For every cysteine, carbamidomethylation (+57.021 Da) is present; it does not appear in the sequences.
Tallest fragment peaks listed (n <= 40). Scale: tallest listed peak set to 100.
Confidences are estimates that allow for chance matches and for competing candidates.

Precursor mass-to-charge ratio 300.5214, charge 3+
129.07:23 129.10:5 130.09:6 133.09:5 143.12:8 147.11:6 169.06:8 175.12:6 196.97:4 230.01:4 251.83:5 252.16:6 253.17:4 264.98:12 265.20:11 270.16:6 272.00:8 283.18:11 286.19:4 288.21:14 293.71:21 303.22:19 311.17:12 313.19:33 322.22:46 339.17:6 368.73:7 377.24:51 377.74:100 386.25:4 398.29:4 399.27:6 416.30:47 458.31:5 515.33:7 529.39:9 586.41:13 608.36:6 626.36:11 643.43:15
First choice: GAQGGLLRK
Match probability: 0.99
PTMs: none
Error: +8.3 ppm
Bond coverage: 7 of 8
From protein: DNA oxidative demethylase ALKBH2 (ALKBH2, Q6NS38)
Precursor neutral mass: 898.542 Da
Residues the ladder does not order: G1-A2
Peaks accounted for: 377.74 y7-NH3^2, 416.30 y3, 322.22 y6^2, 129.07 b2, 293.71 y5^2, 303.22 y2, 643.43 y6, 586.41 y5, 265.20 y4^2, 529.39 y4, 147.11 y1, 399.27 y3-NH3, 130.09 y1-NH3, 129.10 y1-H2O, 386.25 y7^2, 398.29 y3-H2O, 286.19 y2-NH3

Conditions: Sampled organism(s): Homo sapiens. Proteolysis was carried out with trypsin. Fragmentation method: HCD.